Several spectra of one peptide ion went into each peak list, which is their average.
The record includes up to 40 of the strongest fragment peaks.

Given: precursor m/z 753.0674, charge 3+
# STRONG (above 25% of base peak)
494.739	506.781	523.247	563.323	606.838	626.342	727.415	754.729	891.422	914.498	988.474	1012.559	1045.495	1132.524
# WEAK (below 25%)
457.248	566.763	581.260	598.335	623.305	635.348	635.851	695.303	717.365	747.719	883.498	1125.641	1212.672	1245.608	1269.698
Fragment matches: y4 (581.260), y5 +N (695.303), y7 +PV (891.422), y8 +P (988.474), y8 2+ (494.739), y9 +G (1045.495), y9 2+ (523.247), y10 +S (1132.524), y10 2+ (566.763), y11 +L (1245.608), y11 2+ (623.305), b7 (727.415), b8 2+ +W (457.248), b9 +V (1012.559), b9 2+ (506.781), b10 +L (1125.641), b10 2+ (563.323), b11 +S (1212.672), b11 2+ (606.838), b12 +G (1269.698), b12 2+ (635.348), b11-NH3 2+ (598.335), b12-H2O 2+ (626.342), b12 2+ 13C (635.851)
Ranking:
* VLRPGGFWVLSGPPVNYENR - fairly high
Modifications: none
Chemical formula: C105H157N29O27
Calculated mass: 2256.1804 Da
Intensity explained: 87%
Residues the ladder does not order: V1-F7, P14-V15, Y17-R20

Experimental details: Sample source (organism): Zea mays. The method of fragmentation was CID.